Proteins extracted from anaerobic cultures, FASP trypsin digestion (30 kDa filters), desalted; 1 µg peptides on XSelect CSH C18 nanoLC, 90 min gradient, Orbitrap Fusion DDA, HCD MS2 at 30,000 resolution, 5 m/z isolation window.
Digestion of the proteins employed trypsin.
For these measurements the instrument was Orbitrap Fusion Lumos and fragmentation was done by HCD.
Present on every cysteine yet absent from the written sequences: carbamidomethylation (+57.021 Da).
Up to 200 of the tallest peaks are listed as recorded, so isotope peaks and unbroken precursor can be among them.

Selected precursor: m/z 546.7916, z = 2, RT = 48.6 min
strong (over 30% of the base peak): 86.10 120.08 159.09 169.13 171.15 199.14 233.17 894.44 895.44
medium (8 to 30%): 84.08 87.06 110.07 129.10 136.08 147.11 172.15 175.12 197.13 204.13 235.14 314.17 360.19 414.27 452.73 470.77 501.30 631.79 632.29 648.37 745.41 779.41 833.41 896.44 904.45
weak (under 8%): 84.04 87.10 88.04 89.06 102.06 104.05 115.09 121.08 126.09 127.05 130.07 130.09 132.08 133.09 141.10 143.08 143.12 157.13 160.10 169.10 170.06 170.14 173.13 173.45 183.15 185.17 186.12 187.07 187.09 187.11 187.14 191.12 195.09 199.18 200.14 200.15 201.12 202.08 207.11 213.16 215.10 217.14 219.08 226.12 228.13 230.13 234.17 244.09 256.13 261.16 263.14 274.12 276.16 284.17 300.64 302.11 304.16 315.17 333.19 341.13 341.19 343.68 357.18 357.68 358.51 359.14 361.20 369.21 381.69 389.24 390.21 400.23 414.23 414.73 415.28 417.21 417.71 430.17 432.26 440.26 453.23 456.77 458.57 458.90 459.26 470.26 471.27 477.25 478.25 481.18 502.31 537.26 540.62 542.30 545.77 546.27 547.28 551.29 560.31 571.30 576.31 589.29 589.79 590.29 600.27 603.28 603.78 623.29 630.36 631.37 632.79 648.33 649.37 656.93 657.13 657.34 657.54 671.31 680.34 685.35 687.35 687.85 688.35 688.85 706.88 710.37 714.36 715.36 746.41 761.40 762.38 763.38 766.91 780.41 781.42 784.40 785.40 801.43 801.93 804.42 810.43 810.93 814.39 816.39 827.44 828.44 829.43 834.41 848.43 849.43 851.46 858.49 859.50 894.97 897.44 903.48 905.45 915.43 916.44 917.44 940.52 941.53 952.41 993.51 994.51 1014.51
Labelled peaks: 84.08 = imm K-NH3; 86.10 = imm L/I; 87.10 = imm L/I+i; 88.04 = imm D; 104.05 = imm M; 120.08 = imm F; 121.08 = imm F+i; 129.10 = y1-H2O; 130.09 = y1-NH3; 147.11 = y1; 171.15 = a2; 172.15 = a2+i; 186.12 = y2-H2O; 187.11 = y2-NH3; 199.14 = b2; 200.15 = b2+i; 204.13 = y2; 215.10 = VD internal; 314.17 = b3; 315.17 = b3+i; 390.21 = y7²⁺; 414.27 = y4; 415.28 = y4+i; 481.18 = DMFS internal; 501.30 = y5; 502.31 = y5+i; 630.36 = y6-H2O; 648.37 = y6; 649.37 = y6+i; 761.40 = y7-H2O; 779.41 = y7; 780.41 = y7+i; 781.42 = y7+2i; 894.44 = y8; 895.44 = y8+i; 896.44 = y8+2i; 897.44 = y8+3i; 993.51 = y9; 994.51 = y9+i
Possible sequences: {"VVDMFSPIGK": "near certain"}
Modifications: none | Monoisotopic mass: 1091.5685 Da | Explained intensity: 41% | Backbone bonds with an ion: 8 of 9 | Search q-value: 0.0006 | Neutral mass: 1091.569 Da
Probable second peptide in the scan: FIPVYVTENMVGHK [z=3] - 261.16 = b2; 284.17 = y2; 341.19 = y3; 440.26 = y4; 571.30 = y5; 685.35 = y6; 814.39 = y7; 915.43 = y8; 1014.51 = y9